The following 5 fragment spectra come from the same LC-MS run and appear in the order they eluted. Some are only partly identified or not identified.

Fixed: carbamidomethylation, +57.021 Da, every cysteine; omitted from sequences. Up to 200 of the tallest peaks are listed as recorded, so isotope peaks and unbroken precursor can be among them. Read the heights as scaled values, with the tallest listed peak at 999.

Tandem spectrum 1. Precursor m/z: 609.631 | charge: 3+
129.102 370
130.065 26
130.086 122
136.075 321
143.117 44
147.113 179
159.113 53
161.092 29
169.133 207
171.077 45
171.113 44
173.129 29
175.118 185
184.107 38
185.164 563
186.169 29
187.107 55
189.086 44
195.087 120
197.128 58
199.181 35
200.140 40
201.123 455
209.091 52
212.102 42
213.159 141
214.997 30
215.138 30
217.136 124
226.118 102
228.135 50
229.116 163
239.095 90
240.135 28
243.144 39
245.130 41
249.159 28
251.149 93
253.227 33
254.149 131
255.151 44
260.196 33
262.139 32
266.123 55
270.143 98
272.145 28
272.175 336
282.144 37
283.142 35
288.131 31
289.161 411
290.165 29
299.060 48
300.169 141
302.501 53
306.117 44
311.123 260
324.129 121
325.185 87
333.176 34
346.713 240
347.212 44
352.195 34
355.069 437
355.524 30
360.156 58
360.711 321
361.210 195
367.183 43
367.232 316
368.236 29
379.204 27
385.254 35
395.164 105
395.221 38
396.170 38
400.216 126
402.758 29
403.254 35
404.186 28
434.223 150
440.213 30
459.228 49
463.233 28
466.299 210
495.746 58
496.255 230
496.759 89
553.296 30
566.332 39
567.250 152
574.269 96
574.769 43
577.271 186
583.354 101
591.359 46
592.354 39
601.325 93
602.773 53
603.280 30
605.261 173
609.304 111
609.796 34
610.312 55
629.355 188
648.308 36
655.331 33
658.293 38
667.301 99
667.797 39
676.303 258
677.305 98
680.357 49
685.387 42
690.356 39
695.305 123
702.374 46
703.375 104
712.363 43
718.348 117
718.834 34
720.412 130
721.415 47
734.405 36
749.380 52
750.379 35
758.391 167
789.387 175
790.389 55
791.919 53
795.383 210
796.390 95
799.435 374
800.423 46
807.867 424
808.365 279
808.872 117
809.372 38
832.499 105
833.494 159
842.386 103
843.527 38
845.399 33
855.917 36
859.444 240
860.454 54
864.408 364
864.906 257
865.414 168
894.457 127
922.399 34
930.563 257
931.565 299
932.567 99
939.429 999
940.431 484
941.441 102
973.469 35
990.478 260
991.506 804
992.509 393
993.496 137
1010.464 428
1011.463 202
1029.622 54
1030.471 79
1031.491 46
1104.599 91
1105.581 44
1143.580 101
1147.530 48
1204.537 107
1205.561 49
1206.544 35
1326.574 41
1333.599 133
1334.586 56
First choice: VLN[-17.0265]AIEGHAPFQYDNR (0.70); or something unlisted (0.30)
Peak labels:
mz,ion
136.075,Y immonium
175.118,y1
185.164,a2
186.169,a2 M+1
213.159,b2
266.123,int. GHA
282.144,int. LN[-17.0265]A
289.161,y2
290.165,y2 M+1
306.117,int. EGH-18
324.129,int. EGH
395.164,int. EGHA
396.170,int. EGHA M+1
400.216,b8-18(2+)
404.186,y3
567.250,y4
574.269,y9(2+)
574.769,y9(2+) M+1
602.773,y10(2+)
603.280,y10(2+) M+1
658.293,y11-18(2+)
667.301,y11(2+)
667.797,y11(2+) M+1
680.357,b7
695.305,y5
712.363,b13(2+)
807.867,y14(2+)
808.365,y14(2+) M+1
808.872,y14(2+) M+2
809.372,y14(2+) M+3
842.386,y6
864.408,y15(2+)
864.906,y15(2+) M+1
865.414,y15(2+) M+2
922.399,y7-17
939.429,y7
940.431,y7 M+1
941.441,y7 M+2
1010.464,y8
1011.463,y8 M+1
1147.530,y9
1204.537,y10
1333.599,y11

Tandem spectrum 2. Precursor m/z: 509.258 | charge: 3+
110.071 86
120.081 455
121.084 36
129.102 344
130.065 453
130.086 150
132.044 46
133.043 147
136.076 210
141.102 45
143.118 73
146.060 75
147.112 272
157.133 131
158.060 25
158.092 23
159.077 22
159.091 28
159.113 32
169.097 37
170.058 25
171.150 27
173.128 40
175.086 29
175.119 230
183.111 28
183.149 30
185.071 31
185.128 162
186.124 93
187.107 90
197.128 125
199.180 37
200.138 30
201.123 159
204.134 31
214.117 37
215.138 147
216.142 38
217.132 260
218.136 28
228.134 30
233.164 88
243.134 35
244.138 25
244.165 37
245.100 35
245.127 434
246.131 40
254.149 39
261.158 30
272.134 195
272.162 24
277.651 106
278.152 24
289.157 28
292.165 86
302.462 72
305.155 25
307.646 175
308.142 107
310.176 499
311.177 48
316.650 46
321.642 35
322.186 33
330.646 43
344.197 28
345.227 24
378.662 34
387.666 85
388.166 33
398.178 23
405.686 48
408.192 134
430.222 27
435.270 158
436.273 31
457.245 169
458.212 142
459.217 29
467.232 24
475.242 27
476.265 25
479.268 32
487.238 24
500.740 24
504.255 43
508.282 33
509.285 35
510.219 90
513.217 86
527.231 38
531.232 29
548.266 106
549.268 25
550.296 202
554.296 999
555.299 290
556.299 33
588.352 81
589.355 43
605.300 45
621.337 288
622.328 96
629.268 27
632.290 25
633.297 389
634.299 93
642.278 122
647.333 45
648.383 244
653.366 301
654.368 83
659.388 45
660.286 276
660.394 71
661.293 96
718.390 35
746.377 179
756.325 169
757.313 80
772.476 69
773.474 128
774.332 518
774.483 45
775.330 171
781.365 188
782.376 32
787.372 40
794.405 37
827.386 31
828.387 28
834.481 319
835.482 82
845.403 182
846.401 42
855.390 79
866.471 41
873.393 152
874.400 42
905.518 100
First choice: RDWW[+15.9949]NVVPFYK (0.75); or something unlisted (0.25)
Peak labels:
mz,ion
120.081,F immonium
121.084,F immonium M+1
129.102,y1-18
130.086,y1-17
136.076,Y immonium
147.112,y1
159.091,W immonium
272.134,b2
277.651,y4(2+)
278.152,y4(2+) M+1
292.165,y2-18
310.176,y2
311.177,y2 M+1
321.642,b4-18(2+)
330.646,b4(2+)
344.197,int. VPF
378.662,b5-18(2+)
387.666,b5(2+)
388.166,b5(2+) M+1
408.192,int. PFY
430.222,a3
457.245,y3
458.212,b3
459.217,b3 M+1
554.296,y4
555.299,y4 M+1
556.299,y4 M+2
632.290,a4
642.278,b4-18
653.366,y5
654.368,y5 M+1
660.286,b4
661.293,b4 M+1
756.325,b5-18
757.313,b5-17
774.332,b5
775.330,b5 M+1
845.403,a6
846.401,a6 M+1
855.390,b6-18
866.471,y7
873.393,b6
874.400,b6 M+1

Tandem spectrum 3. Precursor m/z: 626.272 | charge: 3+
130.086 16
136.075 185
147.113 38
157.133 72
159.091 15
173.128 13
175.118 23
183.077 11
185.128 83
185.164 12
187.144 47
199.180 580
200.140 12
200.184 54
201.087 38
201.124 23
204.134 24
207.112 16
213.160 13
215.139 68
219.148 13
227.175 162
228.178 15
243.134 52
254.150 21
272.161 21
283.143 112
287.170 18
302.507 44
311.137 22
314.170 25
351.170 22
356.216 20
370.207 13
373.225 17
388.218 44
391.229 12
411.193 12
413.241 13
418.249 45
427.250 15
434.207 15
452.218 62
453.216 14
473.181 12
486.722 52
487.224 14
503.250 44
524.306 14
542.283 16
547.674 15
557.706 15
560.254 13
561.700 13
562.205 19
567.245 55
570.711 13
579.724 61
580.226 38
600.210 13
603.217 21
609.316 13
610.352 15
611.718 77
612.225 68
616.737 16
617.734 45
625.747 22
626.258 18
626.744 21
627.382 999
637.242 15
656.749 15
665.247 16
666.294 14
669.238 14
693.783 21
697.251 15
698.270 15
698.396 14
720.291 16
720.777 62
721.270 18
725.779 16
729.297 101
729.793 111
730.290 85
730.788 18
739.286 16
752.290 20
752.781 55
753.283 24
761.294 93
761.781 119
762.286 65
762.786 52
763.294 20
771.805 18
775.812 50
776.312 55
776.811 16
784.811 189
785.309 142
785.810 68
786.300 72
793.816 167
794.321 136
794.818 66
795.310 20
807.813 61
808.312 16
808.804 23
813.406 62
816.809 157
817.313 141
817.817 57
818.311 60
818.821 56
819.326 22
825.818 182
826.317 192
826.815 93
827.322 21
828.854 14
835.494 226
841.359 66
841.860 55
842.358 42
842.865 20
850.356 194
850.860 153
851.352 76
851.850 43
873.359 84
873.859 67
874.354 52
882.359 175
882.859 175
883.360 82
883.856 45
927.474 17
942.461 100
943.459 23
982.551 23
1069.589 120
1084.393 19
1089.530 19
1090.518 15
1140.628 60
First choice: ILEAIDSGYFYDTM[+15.9949]GK with a calcium ion in place of two protons (+37.947 Da); the site is not settled (0.90)
Peak labels:
mz,ion
130.086,y1-17
136.075,Y immonium
147.113,y1
199.180,a2
200.184,a2 M+1
204.134,y2
227.175,b2
228.178,b2 M+1
287.170,y3-64
314.170,int. LEA
351.170,y3
356.216,b3
388.218,y4-64
427.250,b4
434.207,y4-18
452.218,y4
579.724,y10-64(2+)
580.226,y10-64(2+) M+1
603.217,y10-17(2+)
611.718,y10(2+)
612.225,y10(2+) M+1
637.242,y11-64(2+)
669.238,y11(2+)
693.783,y12-64(2+)
725.779,y12(2+)
729.297,y13-64(2+)
729.793,y13-64(2+) M+1
730.290,y13-64(2+) M+2
730.788,y13-64(2+) M+3
752.290,y13-18(2+)
752.781,y13-17(2+)
753.283,y13-17(2+) M+1
761.294,y13(2+)
793.816,y14-64(2+)
794.321,y14-64(2+) M+1
794.818,y14-64(2+) M+2
816.809,y14-18(2+)
817.313,y14-18(2+) M+1
817.817,y14-18(2+) M+2
818.311,y14-18(2+) M+3
825.818,y14(2+)
826.317,y14(2+) M+1
826.815,y14(2+) M+2
827.322,y14(2+) M+3
850.356,y15-64(2+)
850.860,y15-64(2+) M+1
873.359,y15-18(2+)
873.859,y15-18(2+) M+1
874.354,y15-18(2+) M+2
882.359,y15(2+)
882.859,y15(2+) M+1
883.360,y15(2+) M+2
883.856,y15(2+) M+3

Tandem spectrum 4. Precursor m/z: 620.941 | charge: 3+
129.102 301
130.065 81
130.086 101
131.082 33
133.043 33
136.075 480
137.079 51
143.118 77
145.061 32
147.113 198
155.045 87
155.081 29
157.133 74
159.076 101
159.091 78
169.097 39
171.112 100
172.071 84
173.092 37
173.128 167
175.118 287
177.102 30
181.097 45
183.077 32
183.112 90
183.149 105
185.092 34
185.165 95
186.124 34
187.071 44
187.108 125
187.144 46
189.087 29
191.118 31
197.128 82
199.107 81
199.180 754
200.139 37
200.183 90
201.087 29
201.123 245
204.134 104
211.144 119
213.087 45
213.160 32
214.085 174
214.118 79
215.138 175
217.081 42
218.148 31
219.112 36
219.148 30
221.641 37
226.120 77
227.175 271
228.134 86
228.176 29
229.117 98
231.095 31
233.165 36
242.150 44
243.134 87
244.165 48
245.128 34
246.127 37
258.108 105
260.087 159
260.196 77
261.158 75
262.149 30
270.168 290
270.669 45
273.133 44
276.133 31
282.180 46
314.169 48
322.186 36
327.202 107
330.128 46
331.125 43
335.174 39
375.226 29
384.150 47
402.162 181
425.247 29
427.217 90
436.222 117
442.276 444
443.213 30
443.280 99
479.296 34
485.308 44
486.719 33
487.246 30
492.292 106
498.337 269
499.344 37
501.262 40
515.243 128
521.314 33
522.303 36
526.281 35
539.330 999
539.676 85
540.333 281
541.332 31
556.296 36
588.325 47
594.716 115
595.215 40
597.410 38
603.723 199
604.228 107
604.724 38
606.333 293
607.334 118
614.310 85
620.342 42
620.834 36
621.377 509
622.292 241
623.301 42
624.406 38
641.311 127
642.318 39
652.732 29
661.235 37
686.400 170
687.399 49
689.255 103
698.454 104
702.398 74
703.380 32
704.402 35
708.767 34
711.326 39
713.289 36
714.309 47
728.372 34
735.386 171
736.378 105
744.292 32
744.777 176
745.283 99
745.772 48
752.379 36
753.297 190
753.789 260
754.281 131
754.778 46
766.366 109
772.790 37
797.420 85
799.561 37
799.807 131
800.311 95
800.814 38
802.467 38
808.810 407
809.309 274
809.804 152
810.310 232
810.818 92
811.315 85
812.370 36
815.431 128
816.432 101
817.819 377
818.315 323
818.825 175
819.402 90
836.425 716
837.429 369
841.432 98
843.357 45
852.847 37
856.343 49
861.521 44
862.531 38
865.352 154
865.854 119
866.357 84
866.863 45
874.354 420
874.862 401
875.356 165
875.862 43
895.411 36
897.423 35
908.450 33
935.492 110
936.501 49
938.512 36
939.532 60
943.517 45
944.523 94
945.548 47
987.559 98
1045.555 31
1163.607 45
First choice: ILEAIDSGYFYDTMGK and a potassium ion in place of a proton (+37.956 Da), position not fixed by the fragments (0.40); or something unlisted (0.60)
Peak labels:
mz,ion
129.102,y1-18
130.086,y1-17
136.075,Y immonium
137.079,Y immonium M+1
147.113,y1
186.124,y2-18
187.108,y2-17
199.180,a2
200.183,a2 M+1
204.134,y2
227.175,b2
228.176,b2 M+1
314.169,int. LEA
335.174,y3
436.222,y4
652.732,y11-17(2+)
661.235,y11(2+)
708.767,y12-18(2+)
714.309,y6
744.292,y13-18(2+)
744.777,y13-17(2+)
745.283,y13-17(2+) M+1
753.297,y13(2+)
808.810,y14-18(2+)
809.309,y14-18(2+) M+1
809.804,y14-18(2+) M+2
810.310,y14-18(2+) M+3
817.819,y14(2+)
818.315,y14(2+) M+1
843.357,y7-18
865.352,y15-18(2+)
865.854,y15-18(2+) M+1
866.357,y15-18(2+) M+2
866.863,y15-18(2+) M+3
874.354,y15(2+)
874.862,y15(2+) M+1

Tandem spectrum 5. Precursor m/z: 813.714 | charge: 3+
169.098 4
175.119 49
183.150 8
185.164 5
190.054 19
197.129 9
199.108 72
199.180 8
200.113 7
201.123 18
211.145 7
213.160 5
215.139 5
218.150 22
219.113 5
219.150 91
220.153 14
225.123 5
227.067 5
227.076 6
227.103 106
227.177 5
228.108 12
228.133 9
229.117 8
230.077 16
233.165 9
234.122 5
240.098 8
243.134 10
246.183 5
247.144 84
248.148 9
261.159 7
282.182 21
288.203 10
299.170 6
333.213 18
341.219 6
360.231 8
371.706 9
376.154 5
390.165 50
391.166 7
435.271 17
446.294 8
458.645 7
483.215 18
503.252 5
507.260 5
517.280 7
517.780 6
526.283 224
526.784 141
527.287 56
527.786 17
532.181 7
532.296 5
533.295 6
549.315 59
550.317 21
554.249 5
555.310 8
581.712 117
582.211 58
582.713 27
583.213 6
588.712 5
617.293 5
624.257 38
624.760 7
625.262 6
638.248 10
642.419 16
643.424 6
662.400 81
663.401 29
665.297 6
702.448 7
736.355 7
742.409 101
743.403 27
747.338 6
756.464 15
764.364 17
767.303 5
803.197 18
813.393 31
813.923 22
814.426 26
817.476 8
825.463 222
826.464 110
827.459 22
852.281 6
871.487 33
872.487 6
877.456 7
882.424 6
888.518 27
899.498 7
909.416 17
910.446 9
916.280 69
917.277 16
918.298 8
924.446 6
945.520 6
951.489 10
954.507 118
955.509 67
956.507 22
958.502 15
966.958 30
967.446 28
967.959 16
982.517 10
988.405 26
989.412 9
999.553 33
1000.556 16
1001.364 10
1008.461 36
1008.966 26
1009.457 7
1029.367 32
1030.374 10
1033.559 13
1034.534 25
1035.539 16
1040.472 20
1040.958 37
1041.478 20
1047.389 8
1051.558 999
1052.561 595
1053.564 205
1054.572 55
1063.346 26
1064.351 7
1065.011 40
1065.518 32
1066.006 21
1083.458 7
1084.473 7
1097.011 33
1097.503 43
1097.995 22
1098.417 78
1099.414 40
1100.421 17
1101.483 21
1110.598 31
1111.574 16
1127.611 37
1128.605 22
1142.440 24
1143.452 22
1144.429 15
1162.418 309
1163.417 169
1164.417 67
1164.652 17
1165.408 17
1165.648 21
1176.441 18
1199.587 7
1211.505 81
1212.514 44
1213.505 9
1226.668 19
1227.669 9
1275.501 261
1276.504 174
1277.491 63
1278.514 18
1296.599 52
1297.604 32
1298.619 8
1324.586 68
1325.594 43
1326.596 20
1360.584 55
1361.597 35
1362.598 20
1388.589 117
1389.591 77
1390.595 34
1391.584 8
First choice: VFIM[+15.9949]DNCEDLIPEYLNFIR + a sodium ion in place of a proton (+21.982 Da) (site open) (0.90)
From protein: Heat shock protein 83 (A0A7M7J988) | Position in protein: 358-376 | Species: Nasonia vitripennis
Peak labels:
mz,ion
175.119,y1
183.150,int. IP-28
199.108,int. PE-28
199.180,int. LI-28
200.113,int. PE-28 M+1
201.123,int. DL-28
211.145,int. IP
219.150,a2
220.153,a2 M+1
227.103,int. PE
227.177,int. LI
228.108,int. PE M+1
228.133,int. LN
229.117,int. DL
230.077,int. DN
233.165,int. FI-28
247.144,b2
248.148,b2 M+1
261.159,int. FI
288.203,y2
360.231,b3
376.154,int. IM[+15.9949]D
390.165,int. PEY
391.166,int. PEY M+1
435.271,y3
503.252,int. IPEY
507.260,b4
517.280,y8-18(2+)
517.780,y8-18(2+) M+1
526.283,y8(2+)
526.784,y8(2+) M+1
527.287,y8(2+) M+2
527.786,y8(2+) M+3
549.315,y4
550.317,y4 M+1
617.293,int. PEYLN
662.400,y5
663.401,y5 M+1
764.364,int. PEYLNF
825.463,y6
826.464,y6 M+1
954.507,y7
955.509,y7 M+1
956.507,y7 M+2
1034.534,y8-17
1035.539,y8-17 M+1
1047.389,b8
1051.558,y8
1052.561,y8 M+1
1053.564,y8 M+2
1054.572,y8 M+3
1065.011,y17-64(2+)
1065.518,y17-64(2+) M+1
1097.011,y17(2+)
1097.503,y17(2+) M+1
1098.417,b9-64
1099.414,b9-64 M+1
1100.421,b9-64 M+2
1162.418,b9
1163.417,b9 M+1
1164.417,b9 M+2
1164.652,y9
1165.648,y9 M+1
1211.505,b10-64
1212.514,b10-64 M+1
1275.501,b10
1276.504,b10 M+1
1324.586,b11-64
1325.594,b11-64 M+1
1326.596,b11-64 M+2
1360.584,a11
1361.597,a11 M+1
1362.598,a11 M+2
1388.589,b11
1389.591,b11 M+1
1390.595,b11 M+2

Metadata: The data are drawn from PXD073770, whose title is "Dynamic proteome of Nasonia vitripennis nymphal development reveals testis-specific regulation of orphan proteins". The sample material stems from Nasonia vitripennis. Enzyme used for proteolysis: trypsin. Mass spectrometer used: Q Exactive HF.